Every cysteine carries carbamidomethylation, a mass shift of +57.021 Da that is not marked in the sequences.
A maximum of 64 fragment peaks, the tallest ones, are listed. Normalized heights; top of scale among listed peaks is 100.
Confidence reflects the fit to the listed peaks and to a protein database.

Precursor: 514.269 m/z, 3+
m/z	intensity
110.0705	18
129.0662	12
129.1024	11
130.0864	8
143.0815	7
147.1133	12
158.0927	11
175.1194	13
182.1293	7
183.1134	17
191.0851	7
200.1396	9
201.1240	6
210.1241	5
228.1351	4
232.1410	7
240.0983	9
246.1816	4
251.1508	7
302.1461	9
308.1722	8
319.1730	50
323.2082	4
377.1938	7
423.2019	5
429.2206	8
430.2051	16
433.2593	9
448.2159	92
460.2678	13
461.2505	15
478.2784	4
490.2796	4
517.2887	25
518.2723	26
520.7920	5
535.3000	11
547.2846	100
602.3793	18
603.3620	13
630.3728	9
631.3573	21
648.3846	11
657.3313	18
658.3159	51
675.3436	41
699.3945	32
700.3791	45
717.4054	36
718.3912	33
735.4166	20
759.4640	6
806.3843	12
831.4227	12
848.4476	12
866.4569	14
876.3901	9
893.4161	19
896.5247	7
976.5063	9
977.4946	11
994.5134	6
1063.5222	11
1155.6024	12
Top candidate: QVLHGISMQVESGR
Estimated confidence: 0.99
Alternative assignments: none found
Modified residues: none | Elemental formula: C64H109N21O21S | Calculated mass: 1539.7828 Da | Share of listed intensity explained: 76% | Bonds covered: 11 of 13 | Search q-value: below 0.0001 | Protein match: ABC transporter ATP-binding protein (FUT82_10525, A0A0B7GYV7)
Peak labels:
mz,ion
110.0705,imm H
158.0927,y1-NH3+
175.1194,y1+
183.1134,internal-IS-H2O
200.1396,a2+
201.1240,internal-IS
210.1241,b2-H2O+
228.1351,b2+
232.1410,y2+
251.1508,internal-LH
302.1461,y3-NH3+
308.1722,internal-LHG
319.1730,y3+
323.2082,b3-H2O+
430.2051,y4-H2O+
448.2159,y4+
460.2678,b4-H2O+
461.2505,b4-NH3+
478.2784,b4+
517.2887,b5-H2O+
518.2723,b5-NH3+
535.3000,b5+
547.2846,y5+
630.3728,b6-H2O+
631.3573,b6-NH3+
648.3846,b6+
657.3313,y12++
658.3159,y6-NH3+
675.3436,y6+
717.4054,b7-H2O+
718.3912,b7-NH3+
735.4166,b7+
806.3843,y7+
848.4476,b8-H2O+
866.4569,b8+
876.3901,y8-NH3+
893.4161,y8+
976.5063,b9-H2O+
977.4946,b9-NH3+
994.5134,b9+
1063.5222,y10+

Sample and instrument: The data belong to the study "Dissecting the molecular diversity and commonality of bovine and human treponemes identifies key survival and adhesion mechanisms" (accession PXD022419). Conditions of this sample: organism: Treponema phagedenis; material: cell pellet. Protein digestion was performed with trypsin. Run on Q Exactive.